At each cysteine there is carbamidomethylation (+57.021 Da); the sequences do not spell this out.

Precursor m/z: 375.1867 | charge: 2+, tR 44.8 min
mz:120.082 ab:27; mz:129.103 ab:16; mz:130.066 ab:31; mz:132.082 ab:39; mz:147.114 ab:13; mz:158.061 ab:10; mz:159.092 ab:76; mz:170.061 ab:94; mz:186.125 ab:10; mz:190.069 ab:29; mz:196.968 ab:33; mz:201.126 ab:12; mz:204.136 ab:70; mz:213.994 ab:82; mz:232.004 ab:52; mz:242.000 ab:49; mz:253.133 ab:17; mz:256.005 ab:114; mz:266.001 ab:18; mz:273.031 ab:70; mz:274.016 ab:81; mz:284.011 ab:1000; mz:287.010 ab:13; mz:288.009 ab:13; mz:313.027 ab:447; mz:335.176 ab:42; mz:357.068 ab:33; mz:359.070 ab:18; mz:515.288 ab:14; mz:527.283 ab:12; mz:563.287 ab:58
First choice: WDLMGK
Est. probability: 90%
Monoisotopic mass: 748.3578 Da; From protein: Probable proline--tRNA ligase, mitochondrial (PARS2, Q7L3T8); Taxon: Homo sapiens; Stretches of unproven order: D2-L3
Annotation:
129.103 → y1-H2O
147.114 → y1
159.092 → Imm-W
186.125 → y2-H2O
204.136 → y2
335.176 → y3
563.287 → y5

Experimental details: The sample was obtained from Homo sapiens. Proteins were proteolysed with trypsin. Fragmentation type: HCD.